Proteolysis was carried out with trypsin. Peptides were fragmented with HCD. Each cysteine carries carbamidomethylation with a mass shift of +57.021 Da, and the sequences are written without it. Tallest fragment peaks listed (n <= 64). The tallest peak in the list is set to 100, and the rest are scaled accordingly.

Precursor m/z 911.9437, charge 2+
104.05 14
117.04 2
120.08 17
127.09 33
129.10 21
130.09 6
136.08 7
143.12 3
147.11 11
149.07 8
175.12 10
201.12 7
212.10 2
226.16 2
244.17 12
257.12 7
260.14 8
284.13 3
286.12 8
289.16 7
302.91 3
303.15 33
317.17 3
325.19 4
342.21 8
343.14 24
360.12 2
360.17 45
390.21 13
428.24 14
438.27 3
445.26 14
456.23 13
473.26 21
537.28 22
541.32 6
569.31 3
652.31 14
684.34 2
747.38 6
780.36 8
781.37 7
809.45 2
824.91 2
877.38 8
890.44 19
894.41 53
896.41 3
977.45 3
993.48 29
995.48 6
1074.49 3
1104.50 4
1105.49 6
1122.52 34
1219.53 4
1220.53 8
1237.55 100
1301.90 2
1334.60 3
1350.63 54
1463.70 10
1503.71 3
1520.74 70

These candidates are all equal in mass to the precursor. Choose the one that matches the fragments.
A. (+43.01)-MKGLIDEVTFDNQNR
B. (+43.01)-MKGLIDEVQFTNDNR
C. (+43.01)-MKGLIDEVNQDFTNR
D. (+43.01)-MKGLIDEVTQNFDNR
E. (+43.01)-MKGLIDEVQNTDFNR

Best fit: C

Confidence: 98%
Ions assigned:
* 1237.55 = y10
* 1520.74 = y13
* 1350.63 = y11
* 894.41 = y7
* 360.17 = b3
* 1122.52 = y9
* 303.15 = b2
* 993.48 = y8
* 343.14 = b3-NH3
* 537.28 = y4
* 473.26 = b4
* 120.08 = Imm-F
* 104.05 = Imm-M
* 652.31 = y5
* 445.26 = a4
* 390.21 = y3
* 456.23 = b4-NH3
* 1463.70 = y12
* 175.12 = y1
* 877.38 = y7-NH3
* 780.36 = y6
* 286.12 = b2-NH3
* 1220.53 = y10-NH3
* 289.16 = y2
* 1105.49 = y9-NH3
* 1104.50 = y9-H2O
* 1219.53 = y10-H2O
* 569.31 = b5-NH3
* 1503.71 = y13-NH3
* 684.34 = b6-NH3
* 824.91 = y14^2